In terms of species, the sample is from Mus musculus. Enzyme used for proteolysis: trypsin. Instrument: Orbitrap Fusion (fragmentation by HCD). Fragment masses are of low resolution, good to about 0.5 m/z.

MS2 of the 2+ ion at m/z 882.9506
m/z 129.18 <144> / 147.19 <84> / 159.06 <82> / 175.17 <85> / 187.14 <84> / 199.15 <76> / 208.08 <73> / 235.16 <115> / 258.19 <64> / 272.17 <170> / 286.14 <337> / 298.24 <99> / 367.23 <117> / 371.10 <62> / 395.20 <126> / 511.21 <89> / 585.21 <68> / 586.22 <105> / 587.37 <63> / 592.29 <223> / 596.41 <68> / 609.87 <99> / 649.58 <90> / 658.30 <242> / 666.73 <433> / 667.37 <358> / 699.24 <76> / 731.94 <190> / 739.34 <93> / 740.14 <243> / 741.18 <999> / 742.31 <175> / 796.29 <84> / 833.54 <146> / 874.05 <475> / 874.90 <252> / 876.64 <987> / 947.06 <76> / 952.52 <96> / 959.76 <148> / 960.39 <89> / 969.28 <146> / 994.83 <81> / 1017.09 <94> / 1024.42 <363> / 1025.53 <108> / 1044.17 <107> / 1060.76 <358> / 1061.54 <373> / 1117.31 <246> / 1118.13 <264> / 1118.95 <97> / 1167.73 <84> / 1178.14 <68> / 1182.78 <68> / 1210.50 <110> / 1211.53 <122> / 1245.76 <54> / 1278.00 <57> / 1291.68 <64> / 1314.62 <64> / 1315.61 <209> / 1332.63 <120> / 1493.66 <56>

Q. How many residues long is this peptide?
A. It contains 15 residues.

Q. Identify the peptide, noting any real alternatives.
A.
- VWFPHELDGQGARPR (confidence 99%)

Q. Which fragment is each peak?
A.
741.18 → y(7)
874.05 → precursor-H2O++
666.73 → y(12)++
1024.42 → b(8)
667.37 → b(5)
286.14 → b(2)
1315.61 → y(12)-NH3
742.31 → y(7) iso1
272.17 → y(2)
969.28 → y(9)
833.54 → y(14)++
1332.63 → y(12)
1025.53 → b(8) iso1
952.52 → y(9)-NH3
175.17 → y(1)
796.29 → b(6)
159.06 → imm. W
1314.62 → y(12)-H2O
258.19 → a(2)
371.10 → y(7)++
1493.66 → b(13)